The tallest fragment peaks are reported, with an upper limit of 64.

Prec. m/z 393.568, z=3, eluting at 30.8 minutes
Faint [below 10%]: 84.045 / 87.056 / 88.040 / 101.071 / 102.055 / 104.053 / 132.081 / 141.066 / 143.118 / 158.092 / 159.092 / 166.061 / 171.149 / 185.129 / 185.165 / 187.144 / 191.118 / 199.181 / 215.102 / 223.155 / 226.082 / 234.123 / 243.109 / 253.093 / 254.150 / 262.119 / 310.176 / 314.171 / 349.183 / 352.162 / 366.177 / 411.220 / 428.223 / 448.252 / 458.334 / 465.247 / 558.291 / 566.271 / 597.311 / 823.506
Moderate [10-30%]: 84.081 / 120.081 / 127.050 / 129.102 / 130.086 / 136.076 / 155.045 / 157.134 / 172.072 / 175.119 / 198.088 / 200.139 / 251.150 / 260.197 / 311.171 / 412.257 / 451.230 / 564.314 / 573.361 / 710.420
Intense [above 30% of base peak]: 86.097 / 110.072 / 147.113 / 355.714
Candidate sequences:
* GNAIIHDVVIK (confidence 99%)
Modified residues: none
Elemental formula: C53H91N15O15
Calculated mass: 1177.6819 Da
Share of listed intensity explained: 64%
Bond coverage: 8 of 10
Precursor neutral mass: 1177.682 Da
Fragment annotation: 86.097: imm(L/I), 110.072: imm(H), 147.113: y1, 355.714: y6++, 129.102: y1-H2O, 84.081: imm(K-NH3), 130.086: y1-NH3, 172.072: b2, 412.257: y7++, 155.045: b2-NH3, 260.197: y2, 451.230: internal HDVV, 710.420: y6, 251.150: internal IH, 157.134: internal AI-CO, 573.361: y5, 253.093: internal HD, 352.162: internal HDV, 243.109: b3, 366.177: internal IHD, 465.247: internal IHDV, 314.171: internal DVV, 226.082: b3-NH3, 87.056: imm(N), 215.102: internal DV, 185.129: internal AI, 223.155: internal IH-CO, 88.040: imm(D), 458.334: y4, 823.506: y7

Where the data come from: The protease used was trypsin. Fragmented using HCD.